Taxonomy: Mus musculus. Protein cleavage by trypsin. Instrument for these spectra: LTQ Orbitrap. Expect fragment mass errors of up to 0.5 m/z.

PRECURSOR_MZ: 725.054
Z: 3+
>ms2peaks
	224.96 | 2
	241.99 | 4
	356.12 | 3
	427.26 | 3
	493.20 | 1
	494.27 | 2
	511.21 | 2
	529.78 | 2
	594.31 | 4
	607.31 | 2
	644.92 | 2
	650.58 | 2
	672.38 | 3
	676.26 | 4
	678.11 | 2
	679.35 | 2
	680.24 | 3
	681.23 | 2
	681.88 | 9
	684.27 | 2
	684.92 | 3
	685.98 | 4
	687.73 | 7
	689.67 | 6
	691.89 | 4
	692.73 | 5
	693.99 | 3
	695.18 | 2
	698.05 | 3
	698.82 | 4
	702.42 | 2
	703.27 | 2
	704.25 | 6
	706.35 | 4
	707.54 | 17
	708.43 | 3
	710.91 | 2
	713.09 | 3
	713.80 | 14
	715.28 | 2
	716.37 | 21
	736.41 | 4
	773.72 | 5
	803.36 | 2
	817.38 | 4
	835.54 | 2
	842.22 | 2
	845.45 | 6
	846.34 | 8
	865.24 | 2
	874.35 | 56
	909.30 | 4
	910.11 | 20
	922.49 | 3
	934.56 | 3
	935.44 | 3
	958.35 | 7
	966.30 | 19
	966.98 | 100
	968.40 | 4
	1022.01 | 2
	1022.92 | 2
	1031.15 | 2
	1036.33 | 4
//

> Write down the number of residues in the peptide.
21 residues in total.

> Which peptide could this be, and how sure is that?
{"IQNAGGSVM[+15.9949]IQRVNGSLAVSR": "99%"}

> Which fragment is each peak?
ion	m/z
y19²⁺	966.98
b9	874.35
y16²⁺	845.45
b13²⁺	685.98
b2	241.99
b3	356.12
b4	427.26